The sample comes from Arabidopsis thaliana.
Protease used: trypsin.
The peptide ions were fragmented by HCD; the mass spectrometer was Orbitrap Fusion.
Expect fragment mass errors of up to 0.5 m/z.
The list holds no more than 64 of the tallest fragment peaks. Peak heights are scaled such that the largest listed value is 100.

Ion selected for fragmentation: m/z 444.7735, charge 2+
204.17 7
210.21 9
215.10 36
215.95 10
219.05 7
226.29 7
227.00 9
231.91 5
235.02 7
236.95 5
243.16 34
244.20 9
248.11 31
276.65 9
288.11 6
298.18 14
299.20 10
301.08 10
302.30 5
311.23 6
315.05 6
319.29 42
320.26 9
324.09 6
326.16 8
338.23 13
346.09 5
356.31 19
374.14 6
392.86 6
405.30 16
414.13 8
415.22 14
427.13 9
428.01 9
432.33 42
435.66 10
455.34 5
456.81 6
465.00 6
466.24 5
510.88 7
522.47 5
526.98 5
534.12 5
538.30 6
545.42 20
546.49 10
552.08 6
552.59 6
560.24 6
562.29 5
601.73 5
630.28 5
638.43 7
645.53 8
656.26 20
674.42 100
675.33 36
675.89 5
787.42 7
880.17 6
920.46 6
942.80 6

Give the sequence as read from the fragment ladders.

Precursor m/z = 444.7735, charge = 2+, neutral mass = 887.532 Da.

y ladder, read from the C-terminal end, beginning with water plus a proton (19.018):
y2 248.11: +229.09 = a gap that could be D + N, or K/Q + T
y3 319.29: +71.18 = A
y4 432.33: +113.04 = L/I
y5 545.42: +113.09 = L/I
y6 674.42: +129.00 = E
y7 787.42: +113.00 = L/I
Going from the last y ion to the whole peptide (MH+): 101.12 = T

What the steps support is TLELLA<229.09>; they leave the rest open. Any L could be I.

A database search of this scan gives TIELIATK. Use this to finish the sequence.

TK weighs 229.143, for the gap of 229.09.
The whole peptide comes to 887.533 Da, against 887.532 measured.

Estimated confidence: confident
Labelled peaks:
- b2, 215.10
- y2, 248.11
- y3, 319.29
- b3-H2O, 326.16
- y4-NH3, 415.22
- y4, 432.33
- p-H2O++, 435.66
- y5, 545.42
- y6, 674.42
- y6 M+1, 675.33
- y7, 787.42